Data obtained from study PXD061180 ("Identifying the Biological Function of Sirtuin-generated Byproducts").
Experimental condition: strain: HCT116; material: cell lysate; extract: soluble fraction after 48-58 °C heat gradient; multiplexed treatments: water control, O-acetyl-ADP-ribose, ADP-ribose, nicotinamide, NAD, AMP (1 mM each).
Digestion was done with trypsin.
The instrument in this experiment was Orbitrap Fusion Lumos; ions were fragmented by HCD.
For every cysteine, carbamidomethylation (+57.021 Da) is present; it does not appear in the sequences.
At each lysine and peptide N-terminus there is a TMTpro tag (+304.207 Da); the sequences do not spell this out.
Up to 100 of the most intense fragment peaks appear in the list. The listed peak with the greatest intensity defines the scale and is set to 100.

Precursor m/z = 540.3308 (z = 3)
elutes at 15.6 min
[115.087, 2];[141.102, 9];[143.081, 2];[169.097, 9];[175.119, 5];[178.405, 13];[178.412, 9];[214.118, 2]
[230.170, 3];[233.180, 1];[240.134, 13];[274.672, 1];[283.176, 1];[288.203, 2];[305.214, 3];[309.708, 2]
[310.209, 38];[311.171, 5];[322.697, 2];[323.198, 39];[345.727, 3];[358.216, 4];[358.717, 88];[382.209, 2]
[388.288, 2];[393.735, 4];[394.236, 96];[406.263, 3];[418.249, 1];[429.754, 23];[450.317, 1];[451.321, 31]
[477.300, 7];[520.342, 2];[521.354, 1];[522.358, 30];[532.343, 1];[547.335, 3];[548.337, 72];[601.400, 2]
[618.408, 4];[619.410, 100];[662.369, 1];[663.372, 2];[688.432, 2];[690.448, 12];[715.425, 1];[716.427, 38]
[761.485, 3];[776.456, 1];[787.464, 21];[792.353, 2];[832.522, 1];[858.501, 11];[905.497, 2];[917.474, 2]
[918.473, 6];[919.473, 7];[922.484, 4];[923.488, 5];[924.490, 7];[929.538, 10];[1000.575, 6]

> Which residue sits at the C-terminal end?
Lysine, K.

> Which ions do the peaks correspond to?
y(1)	451.321
y(2)	522.358
y(3)	619.410
y(3) 2+	310.209
y(4)	690.448
y(4) 2+	345.727
y(5)	761.485
y(6)	832.522
b(1)	406.263
b(2)	477.300
b(3)	548.337
b(5)	716.427
b(6)	787.464
b(7)	858.501
b(8)	929.538
b(9)	1000.575
y(3)-H2O	601.400
a(3)	520.342
a(5)	688.432
int. AA-CO	115.087
int. AP-CO	141.102
int. AA	143.081
int. AP	169.097
int. AAA	214.118
int. AAP	240.134
int. AAPA	311.171
int. PAAAA	382.209
cleaved tag	305.214

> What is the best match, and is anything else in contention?
  TAAPAAAAAPAK | 0.99

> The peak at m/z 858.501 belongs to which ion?
It is b(7) at m/z 858.501: the first 7 residues (TAAPAAA), charge 1+.

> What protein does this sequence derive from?
Putative ribosomal protein uL10-like (RPLP0P6, Q8NHW5), residues 286 to 297; it is shared, with other genes numbering 1.

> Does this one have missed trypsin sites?
Zero.

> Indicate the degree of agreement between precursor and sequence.
From the calculated m/z, 540.3306, an error of +0.4 ppm follows.